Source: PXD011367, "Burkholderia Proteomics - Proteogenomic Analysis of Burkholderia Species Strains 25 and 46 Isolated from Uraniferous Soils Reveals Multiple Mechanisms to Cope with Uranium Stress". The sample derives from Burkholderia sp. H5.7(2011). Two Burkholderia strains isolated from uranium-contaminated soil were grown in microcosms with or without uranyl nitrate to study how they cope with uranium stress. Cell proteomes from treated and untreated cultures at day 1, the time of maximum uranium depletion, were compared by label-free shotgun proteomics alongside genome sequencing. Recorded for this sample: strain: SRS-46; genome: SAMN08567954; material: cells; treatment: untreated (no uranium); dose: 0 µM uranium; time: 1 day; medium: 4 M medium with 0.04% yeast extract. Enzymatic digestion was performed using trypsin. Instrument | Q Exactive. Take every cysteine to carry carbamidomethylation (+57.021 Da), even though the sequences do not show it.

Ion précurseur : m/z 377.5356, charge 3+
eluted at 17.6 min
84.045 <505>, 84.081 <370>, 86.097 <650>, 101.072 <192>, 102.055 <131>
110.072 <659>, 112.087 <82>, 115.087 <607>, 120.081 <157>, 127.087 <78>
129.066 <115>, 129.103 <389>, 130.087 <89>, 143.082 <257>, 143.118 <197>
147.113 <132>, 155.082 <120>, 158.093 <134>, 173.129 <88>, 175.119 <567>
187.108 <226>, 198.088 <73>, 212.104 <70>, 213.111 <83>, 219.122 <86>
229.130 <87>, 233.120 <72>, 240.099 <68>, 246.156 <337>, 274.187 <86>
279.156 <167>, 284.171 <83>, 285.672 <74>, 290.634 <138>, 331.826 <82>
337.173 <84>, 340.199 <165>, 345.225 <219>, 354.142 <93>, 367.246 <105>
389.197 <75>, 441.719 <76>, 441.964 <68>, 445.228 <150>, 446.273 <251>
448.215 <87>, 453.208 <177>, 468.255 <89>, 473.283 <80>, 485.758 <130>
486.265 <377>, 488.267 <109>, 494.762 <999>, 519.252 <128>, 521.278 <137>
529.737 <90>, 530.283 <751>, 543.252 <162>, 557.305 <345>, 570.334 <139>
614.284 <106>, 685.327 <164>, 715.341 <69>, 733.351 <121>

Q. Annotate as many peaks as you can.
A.
112.087,immonium R-NH3
115.087,a(2)+
143.082,b(2)+
158.093,y(1)-NH3+
175.119,y(1)+
229.130,y(2)-NH3+
246.156,y(2)+
345.225,y(3)+
445.228,y(8)++
446.273,y(4)+
485.758,y(9)-H2O++
494.762,y(9)++
521.278,y(10)-H2O++
530.283,y(10)++
685.327,b(7)+
715.341,y(7)-H2O+
733.351,y(7)+

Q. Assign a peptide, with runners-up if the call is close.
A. AAVRDGDTVAR
P(correct): 99%

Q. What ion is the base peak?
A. It is y(9)++ at m/z 494.762: the last 9 residues (VRDGDTVAR), charge 2+.